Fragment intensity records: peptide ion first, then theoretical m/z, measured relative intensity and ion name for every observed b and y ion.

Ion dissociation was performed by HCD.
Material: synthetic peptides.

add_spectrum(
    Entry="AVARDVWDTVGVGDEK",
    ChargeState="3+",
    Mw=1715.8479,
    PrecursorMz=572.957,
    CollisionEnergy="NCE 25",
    mz=[171.113, 276.155, 352.185, 391.182, 399.716, 402.709, 448.204, 457.230, 507.754, 513.278, 547.272, 585.799, 604.294, 612.346, 703.362, 773.878, 798.426, 804.410, 913.453, 919.437, 1014.500, 1170.590],
    intensity=[60, 80, 40, 20, 50, 30, 140, 80, 230, 30, 90, 50, 999, 180, 160, 150, 100, 120, 160, 110, 240, 20],
    ann=["b_2", "y_2", "y_7++", "y_3", "b_7++", "y_8++", "y_4", "b_8++", "b_9++", "b_5", "y_5", "b_11++", "y_6", "b_6", "y_7", "y_14++", "b_7", "y_8", "b_8", "y_9", "b_9", "b_11"]
)

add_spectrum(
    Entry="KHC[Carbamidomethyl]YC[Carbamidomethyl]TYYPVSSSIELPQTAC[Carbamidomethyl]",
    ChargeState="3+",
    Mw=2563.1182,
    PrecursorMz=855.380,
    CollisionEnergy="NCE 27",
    mz=[179.048, 250.086, 351.133, 425.670, 507.202, 576.245, 588.734, 637.260, 686.794, 689.329, 730.310, 817.342, 818.371, 850.333, 873.884, 938.406, 994.948, 1013.397, 1107.503, 1158.027, 1176.460, 1192.551, 1193.546, 1372.581, 1388.673, 1459.613, 1988.888],
    intensity=[999, 320, 150, 20, 130, 559, 240, 150, 120, 80, 60, 40, 40, 30, 80, 350, 350, 170, 40, 70, 400, 30, 90, 50, 40, 20, 30],
    ann=["y_1", "y_2", "y_3", "b_6++", "b_7++", "y_5", "b_8++", "b_9++", "b_10++", "y_6", "b_11++", "b_13++", "y_7", "b_6", "b_14++", "b_15++", "b_16++", "b_7", "b_18++", "b_19++", "b_8", "y_11", "b_20++", "b_10", "y_13", "b_11", "b_16"]
)

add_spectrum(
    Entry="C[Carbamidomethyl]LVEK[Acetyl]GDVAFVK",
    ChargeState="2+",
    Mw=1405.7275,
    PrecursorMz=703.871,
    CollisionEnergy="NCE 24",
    mz=[147.113, 246.181, 274.122, 373.190, 393.250, 453.258, 464.287, 502.233, 507.750, 517.779, 563.355, 567.314, 623.856, 672.339, 678.382, 735.404, 844.387, 905.509, 943.455, 1014.492, 1034.552, 1133.620, 1161.561, 1246.704, 1260.629],
    intensity=[120, 160, 839, 519, 110, 10, 110, 160, 10, 50, 100, 210, 20, 190, 50, 659, 50, 450, 50, 100, 999, 939, 90, 20, 50],
    ann=["y_1", "y_2", "b_2", "b_3", "y_3", "y_8++", "y_4", "b_4", "b_9++", "y_9++", "y_5", "y_10++", "y_11++", "b_5", "y_6", "y_7", "b_7", "y_8", "b_8", "b_9", "y_9", "y_10", "b_10", "y_11", "b_11"]
)

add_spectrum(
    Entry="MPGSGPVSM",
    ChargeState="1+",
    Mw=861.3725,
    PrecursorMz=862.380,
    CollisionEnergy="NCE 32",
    mz=[150.058, 229.101, 237.090, 286.122, 336.159, 373.154, 430.175, 433.212, 490.233, 527.228, 577.265, 626.297, 634.286, 713.329, 731.339],
    intensity=[40, 110, 190, 130, 90, 140, 250, 430, 190, 60, 40, 200, 60, 250, 999],
    ann=["y_1", "b_2", "y_2", "b_3", "y_3", "b_4", "b_5", "y_4", "y_5", "b_6", "y_6", "b_7", "y_7", "b_8", "y_8"]
)

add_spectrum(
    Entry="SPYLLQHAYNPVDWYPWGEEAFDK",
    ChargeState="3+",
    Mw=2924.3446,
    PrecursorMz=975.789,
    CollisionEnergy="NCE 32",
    mz=[147.113, 185.092, 262.140, 348.155, 409.208, 420.224, 455.743, 461.239, 480.245, 537.274, 539.746, 574.324, 594.296, 609.288, 621.277, 642.822, 692.356, 702.382, 738.330, 749.870, 795.352, 839.441, 842.910, 910.478, 924.441, 981.431, 1073.542, 1078.484, 1187.584, 1223.561, 1241.547, 1284.637, 1383.706, 1427.627, 1498.733, 1542.654, 1684.812, 1738.775, 1847.875],
    intensity=[60, 70, 80, 150, 90, 30, 20, 110, 130, 40, 240, 60, 160, 130, 20, 90, 20, 50, 50, 90, 350, 90, 50, 160, 20, 200, 180, 999, 410, 10, 150, 10, 40, 50, 140, 90, 20, 10, 10],
    ann=["y_1", "b_2", "y_2", "b_3", "y_3", "b_7++", "b_8++", "b_4", "y_4", "b_9++", "y_9++", "b_5", "b_10++", "y_5", "y_10++", "b_11++", "b_12++", "b_6", "y_6", "b_13++", "y_7", "b_7", "b_14++", "b_8", "b_15++", "y_8", "b_9", "y_9", "b_10", "b_20++", "y_10", "b_11", "b_12", "y_11", "b_13", "y_12", "b_14", "y_14", "b_15"]
)

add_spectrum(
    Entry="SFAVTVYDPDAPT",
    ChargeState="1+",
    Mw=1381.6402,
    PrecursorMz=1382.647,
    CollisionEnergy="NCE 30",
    mz=[217.118, 235.108, 288.155, 306.145, 405.213, 500.235, 506.261, 605.329, 615.262, 1166.536],
    intensity=[835, 215, 215, 999, 341, 822, 468, 215, 152, 89],
    ann=["y_2", "b_2", "y_3", "b_3", "b_4", "y_5", "b_5", "b_6", "y_6", "b_11"]
)

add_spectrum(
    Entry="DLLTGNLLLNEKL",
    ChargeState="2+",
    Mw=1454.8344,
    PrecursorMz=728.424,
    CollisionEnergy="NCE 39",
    mz=[229.118, 260.197, 342.202, 389.239, 443.250, 503.282, 614.314, 616.366, 727.398, 729.451, 842.535, 1013.599, 1114.647],
    intensity=[999, 377, 155, 111, 44, 289, 22, 244, 44, 133, 44, 111, 133],
    ann=["b_2", "y_2", "b_3", "y_3", "b_4", "y_4", "b_6", "y_5", "b_7", "y_6", "y_7", "y_9", "y_10"]
)

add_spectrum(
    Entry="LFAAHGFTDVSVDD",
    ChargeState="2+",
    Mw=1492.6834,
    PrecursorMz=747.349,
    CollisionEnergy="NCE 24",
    mz=[134.045, 249.072, 261.160, 348.140, 435.172, 480.732, 530.267, 534.241, 540.293, 573.783, 623.317, 680.830, 744.383, 845.430, 960.457, 1059.526, 1146.558, 1233.538, 1245.626],
    intensity=[70, 999, 110, 220, 280, 130, 130, 60, 80, 300, 80, 240, 140, 80, 330, 729, 470, 60, 250],
    ann=["y_1", "y_2", "b_2", "y_3", "y_4", "b_9++", "b_10++", "y_5", "b_5", "b_11++", "b_12++", "b_13++", "b_7", "b_8", "b_9", "b_10", "b_11", "y_12", "b_12"]
)

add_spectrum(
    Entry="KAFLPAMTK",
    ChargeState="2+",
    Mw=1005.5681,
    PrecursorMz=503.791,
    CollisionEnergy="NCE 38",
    mz=[147.113, 200.139, 248.160, 347.208, 379.201, 450.238, 460.292, 547.291, 628.382, 660.375, 759.422, 807.443, 860.470, 878.480],
    intensity=[347, 97, 333, 42, 222, 97, 111, 999, 125, 153, 55, 153, 14, 153],
    ann=["y_1", "b_2", "y_2", "b_3", "y_3", "y_4", "b_4", "y_5", "b_6", "y_6", "b_7", "y_7", "b_8", "y_8"]
)